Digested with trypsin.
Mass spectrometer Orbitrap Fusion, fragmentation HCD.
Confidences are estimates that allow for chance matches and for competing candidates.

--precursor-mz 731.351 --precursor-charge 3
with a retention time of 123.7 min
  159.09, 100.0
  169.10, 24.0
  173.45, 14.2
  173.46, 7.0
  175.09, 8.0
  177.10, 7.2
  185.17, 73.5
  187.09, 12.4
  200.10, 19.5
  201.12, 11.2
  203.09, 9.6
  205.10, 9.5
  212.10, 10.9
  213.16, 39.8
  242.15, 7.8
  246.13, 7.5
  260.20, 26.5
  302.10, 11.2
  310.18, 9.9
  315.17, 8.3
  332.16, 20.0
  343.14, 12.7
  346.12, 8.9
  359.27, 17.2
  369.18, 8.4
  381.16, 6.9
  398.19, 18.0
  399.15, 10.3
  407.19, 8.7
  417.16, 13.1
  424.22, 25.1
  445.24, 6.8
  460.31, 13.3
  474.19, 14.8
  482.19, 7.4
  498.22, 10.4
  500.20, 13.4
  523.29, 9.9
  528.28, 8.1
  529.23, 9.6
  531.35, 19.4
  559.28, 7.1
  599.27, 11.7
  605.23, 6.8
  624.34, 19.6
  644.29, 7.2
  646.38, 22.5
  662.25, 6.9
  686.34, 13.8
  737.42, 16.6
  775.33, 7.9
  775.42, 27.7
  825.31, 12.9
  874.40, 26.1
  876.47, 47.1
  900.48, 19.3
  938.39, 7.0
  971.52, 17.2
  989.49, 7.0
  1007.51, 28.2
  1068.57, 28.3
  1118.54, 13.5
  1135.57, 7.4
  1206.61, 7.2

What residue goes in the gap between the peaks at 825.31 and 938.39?
Peak-to-peak difference 113.08; matches leucine or isoleucine (L/I), residue mass 113.08.

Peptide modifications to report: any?
No modifications to list.

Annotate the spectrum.
y2 +YK = 310.18, y3 +N = 424.22, y4 +V = 523.29, y5 +T = 624.34, y6 +L = 737.42, y7 +Y = 900.48, y8 +A = 971.52, y9 +P = 1068.57, b2 +FG = 205.10, b8 = 825.31, b9 +I = 938.39, y3-NH3 = 407.19, b2-H2O = 187.09, a2 = 177.10, DGE internal = 302.10, TVN internal = 315.17, PAY internal = 332.16, PAYL internal = 445.24, imm(W) = 159.09

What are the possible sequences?
  FGFGDGEDIWPAYLTVNYK - 99%
Probably mixed in: LVMGGPMMGLAQMTEDATVIK, 3+, precursor 731.70. Ions: b2 = 213.16, y2 = 260.20, y3 = 359.27, y4 = 460.31, y5 = 531.35, y6 = 646.38, b7 = 686.34, y7 = 775.42, b9 = 874.40, y8 = 876.47, y9 = 1007.51, y10 = 1135.57, y11 = 1206.61